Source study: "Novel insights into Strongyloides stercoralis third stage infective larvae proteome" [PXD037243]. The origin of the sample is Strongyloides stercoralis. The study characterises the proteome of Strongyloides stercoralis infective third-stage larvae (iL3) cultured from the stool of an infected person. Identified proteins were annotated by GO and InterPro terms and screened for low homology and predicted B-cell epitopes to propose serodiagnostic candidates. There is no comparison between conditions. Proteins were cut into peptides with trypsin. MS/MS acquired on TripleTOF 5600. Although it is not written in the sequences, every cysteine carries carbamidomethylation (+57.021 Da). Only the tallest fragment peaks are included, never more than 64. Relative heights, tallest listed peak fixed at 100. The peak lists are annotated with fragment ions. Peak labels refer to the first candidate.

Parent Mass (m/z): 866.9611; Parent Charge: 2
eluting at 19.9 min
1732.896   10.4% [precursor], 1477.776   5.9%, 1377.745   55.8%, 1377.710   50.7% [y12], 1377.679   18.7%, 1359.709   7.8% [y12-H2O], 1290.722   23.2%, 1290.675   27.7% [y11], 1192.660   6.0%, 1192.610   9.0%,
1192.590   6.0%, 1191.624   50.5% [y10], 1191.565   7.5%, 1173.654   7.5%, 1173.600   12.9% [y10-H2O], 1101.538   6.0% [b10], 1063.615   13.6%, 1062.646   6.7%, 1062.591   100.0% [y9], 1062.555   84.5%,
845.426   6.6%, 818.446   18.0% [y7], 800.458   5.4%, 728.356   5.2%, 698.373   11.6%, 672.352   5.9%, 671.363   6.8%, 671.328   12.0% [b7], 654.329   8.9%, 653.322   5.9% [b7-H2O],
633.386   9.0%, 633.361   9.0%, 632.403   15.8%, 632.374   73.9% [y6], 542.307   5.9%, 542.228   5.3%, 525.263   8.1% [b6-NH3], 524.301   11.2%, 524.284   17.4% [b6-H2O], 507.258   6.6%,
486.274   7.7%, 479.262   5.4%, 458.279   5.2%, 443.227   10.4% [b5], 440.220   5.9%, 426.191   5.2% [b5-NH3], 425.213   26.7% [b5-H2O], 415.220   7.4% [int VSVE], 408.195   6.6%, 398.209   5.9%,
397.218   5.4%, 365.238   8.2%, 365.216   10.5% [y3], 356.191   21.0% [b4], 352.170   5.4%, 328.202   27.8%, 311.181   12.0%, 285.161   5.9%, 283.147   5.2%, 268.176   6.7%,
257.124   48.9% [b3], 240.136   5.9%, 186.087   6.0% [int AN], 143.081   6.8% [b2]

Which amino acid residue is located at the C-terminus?
Residue: lysine (K).

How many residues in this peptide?
The peptide has 16 residues.

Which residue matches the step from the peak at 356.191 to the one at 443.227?
The spacing comes out at 87.036. That corresponds to serine (S), residue mass 87.032.

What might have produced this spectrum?
AANVSVEPFWPGLFAK
Chance of being right: 99%
Other possibilities: n/a